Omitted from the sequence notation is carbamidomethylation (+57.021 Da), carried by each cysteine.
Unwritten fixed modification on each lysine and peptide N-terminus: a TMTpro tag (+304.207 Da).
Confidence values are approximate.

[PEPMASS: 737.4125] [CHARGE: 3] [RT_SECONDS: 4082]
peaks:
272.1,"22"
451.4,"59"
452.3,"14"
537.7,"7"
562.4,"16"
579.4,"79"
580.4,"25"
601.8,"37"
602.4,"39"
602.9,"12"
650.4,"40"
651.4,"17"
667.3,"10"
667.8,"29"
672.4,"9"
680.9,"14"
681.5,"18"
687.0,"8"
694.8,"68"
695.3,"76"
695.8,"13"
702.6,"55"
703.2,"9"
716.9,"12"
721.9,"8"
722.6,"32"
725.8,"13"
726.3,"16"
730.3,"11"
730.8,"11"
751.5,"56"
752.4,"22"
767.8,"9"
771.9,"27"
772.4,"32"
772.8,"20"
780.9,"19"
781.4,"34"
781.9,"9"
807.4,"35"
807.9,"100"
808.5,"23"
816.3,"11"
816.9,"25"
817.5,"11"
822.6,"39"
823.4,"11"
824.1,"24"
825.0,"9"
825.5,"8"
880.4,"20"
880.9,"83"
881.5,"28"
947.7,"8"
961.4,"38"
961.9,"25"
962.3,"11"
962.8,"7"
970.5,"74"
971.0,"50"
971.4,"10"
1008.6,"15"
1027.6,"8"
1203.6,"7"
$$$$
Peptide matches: {"IHVEYQQWATAQK": "almost certain"}
PTMs: only the fixed ones
Chemical formula: C89[13C]14H158N22[15N]4O27
Theoretical neutral mass: 2209.2141 Da
Matched intensity: 42%
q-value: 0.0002
Species: Streptomyces formicae
Ion assignments: 451.4 y1 | 579.4 y2 | 650.4 y3 | 751.5 y4 | 822.6 y5 | 1008.6 y6 | 537.7 b6(2+) | 601.8 b7(2+) | 695.3 b8(2+) | 730.3 b9(2+) | 780.9 b10(2+) | 816.9 b11(2+) | 880.9 b12(2+) | 562.4 y2-NH3 | 771.9 b10-H2O(2+) | 807.4 b11-H2O(2+) | 452.3 y1 M+1 | 580.4 y2 M+1 | 651.4 y3 M+1 | 752.4 y4 M+1 | 823.4 y5 M+1

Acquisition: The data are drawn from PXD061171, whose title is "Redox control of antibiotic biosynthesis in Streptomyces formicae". The biological source of the sample is Streptomyces formicae. Peptides were generated by digestion with trypsin. Instrument and fragmentation method: Orbitrap Eclipse, CID. Fragment tolerance: 0.5 m/z.